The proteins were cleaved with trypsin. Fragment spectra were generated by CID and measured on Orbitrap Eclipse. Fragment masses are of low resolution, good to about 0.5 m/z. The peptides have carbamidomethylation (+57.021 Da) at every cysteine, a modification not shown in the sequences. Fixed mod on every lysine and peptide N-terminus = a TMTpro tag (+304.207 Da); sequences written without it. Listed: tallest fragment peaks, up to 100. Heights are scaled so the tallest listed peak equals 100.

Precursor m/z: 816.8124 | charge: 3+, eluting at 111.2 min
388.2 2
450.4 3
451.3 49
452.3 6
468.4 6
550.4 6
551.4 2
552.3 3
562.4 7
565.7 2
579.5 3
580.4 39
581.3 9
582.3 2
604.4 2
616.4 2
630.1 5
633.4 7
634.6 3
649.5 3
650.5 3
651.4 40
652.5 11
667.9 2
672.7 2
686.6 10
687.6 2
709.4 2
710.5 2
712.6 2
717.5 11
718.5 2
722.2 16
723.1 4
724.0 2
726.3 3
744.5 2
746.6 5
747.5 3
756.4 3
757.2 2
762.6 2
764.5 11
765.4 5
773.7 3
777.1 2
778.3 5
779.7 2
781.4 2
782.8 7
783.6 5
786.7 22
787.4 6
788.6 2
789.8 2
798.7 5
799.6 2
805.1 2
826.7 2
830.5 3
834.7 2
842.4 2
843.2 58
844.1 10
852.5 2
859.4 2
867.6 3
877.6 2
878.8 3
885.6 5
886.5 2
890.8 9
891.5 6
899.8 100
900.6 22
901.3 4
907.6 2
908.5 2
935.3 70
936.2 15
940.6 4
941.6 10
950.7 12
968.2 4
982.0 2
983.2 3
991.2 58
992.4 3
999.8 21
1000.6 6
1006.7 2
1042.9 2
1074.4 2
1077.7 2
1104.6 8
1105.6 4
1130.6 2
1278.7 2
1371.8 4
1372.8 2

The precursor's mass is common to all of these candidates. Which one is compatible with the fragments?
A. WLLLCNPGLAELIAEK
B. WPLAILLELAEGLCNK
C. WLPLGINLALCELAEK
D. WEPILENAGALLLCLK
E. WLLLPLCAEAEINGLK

Answer: A, WLLLCNPGLAELIAEK. Looking at matched b and y ions, we get 13 for A, 6 for B, 6 for C, 5 for D and 4 for E.

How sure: near certain
Ion assignments: 451.3 = y1, 580.4 = y2, 651.4 = y3, 764.5 = y4, 877.6 = y5, 1006.7 = y6, 604.4 = b2, 717.5 = b3, 830.5 = b4, 1104.6 = b6, 1371.8 = b9, 686.6 = b9^2+, 722.2 = b10^2+, 786.7 = b11^2+, 843.2 = b12^2+, 899.8 = b13^2+, 935.3 = b14^2+, 999.8 = b15^2+, 633.4 = y3-18, 890.8 = b13-18^2+, 452.3 = y1 13C, 581.3 = y2 13C, 634.6 = y3-18 13C, 652.5 = y3 13C, 718.5 = b3 13C, 765.4 = y4 13C, 1105.6 = b6 13C, 1372.8 = b9 13C